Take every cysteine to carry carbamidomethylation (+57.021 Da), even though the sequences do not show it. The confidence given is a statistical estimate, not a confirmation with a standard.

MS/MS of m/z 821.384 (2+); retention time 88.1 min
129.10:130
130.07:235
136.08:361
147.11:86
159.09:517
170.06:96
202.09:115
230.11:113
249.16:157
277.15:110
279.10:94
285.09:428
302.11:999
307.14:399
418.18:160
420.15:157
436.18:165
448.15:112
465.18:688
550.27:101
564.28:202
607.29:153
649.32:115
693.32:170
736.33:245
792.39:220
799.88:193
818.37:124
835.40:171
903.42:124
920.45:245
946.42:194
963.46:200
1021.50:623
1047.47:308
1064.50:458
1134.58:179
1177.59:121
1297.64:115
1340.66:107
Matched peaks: y1 +K = 147.11; y2 +C = 307.14; y3 +E = 436.18; y4 +K[Carbamyl] = 607.29; y5 +E = 736.33; y6 +V = 835.40; y7 +Q = 963.46; y8 +T = 1064.50; y9 +L = 1177.59; y10 +Y = 1340.66; b2 +WD = 302.11; b3 +Y = 465.18; y1-H2O = 129.10; y3-H2O = 418.18; y6-NH3 = 818.37; y7-NH3 = 946.42; y8-NH3 = 1047.47; internal TQ = 230.11; internal YL-CO = 249.16; internal YL = 277.15; internal DY = 279.10; immonium Y = 136.08; immonium W = 159.09
Candidate: WDYLTQVEK[Carbamyl]ECK
Match probability: 98%
Share of listed intensity explained: 64%
Cleavages seen: 10 of 11
Precursor neutral mass: 1640.753 Da

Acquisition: Sample species: Homo sapiens. Sample details: strain: LoVo. The protein sample was treated with trypsin for digestion. Fragmentation = HCD.